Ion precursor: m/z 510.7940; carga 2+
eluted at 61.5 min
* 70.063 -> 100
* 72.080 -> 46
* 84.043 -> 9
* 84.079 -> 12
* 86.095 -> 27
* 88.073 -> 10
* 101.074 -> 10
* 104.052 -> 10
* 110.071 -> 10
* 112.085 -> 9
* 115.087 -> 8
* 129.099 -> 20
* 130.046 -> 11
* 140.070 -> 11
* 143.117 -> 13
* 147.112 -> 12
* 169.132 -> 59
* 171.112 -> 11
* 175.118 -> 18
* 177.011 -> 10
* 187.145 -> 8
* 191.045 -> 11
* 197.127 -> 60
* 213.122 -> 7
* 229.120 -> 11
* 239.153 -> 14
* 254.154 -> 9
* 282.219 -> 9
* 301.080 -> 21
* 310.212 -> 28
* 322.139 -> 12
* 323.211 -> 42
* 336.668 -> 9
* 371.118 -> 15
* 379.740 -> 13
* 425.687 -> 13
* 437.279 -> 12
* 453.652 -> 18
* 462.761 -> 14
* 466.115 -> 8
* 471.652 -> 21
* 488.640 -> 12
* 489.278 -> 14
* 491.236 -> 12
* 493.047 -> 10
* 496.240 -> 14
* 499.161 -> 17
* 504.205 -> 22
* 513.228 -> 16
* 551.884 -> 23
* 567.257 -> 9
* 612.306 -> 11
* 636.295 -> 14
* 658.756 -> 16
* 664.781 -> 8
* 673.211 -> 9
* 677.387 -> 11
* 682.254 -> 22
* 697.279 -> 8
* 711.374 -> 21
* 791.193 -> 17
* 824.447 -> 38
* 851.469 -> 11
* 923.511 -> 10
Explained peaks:
- 513.228: y4
- 612.306: y5
- 711.374: y6
- 824.447: y7
- 923.511: y8
- 197.127: b2
- 310.212: b3
- 323.211: b6^2
- 169.132: a2
- 282.219: a3
- 229.120: int ID
- 70.063: immonium P
- 72.080: immonium V
- 86.095: immonium L/I
- 110.071: immonium H
Best candidate: PVLVVHIDE
Assignment confidence: near certain, 99%
Chemical formula: C47H77N11O14 | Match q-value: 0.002 | Organism: Haloferax mediterranei | Neutral mass: 1019.573 Da

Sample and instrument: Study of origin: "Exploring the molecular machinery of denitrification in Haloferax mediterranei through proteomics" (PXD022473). Taxonomy: Haloferax mediterranei ATCC 33500. Experimental condition: strain: R-4 (ATCC 33500); material: membrane fraction (detergent micelles); genotype: wild type; treatment: anaerobic with 50 mM nitrate (denitrifying); time: 6 days anaerobic incubation; medium: 20% salt water with 0.5% yeast extract; extract: Triton X-100 solubilised membrane proteins; method: reversed-phase peptide LC, positive ESI QTOF, Auto MS/MS. The protease used was trypsin. Which fragmentation method? CID.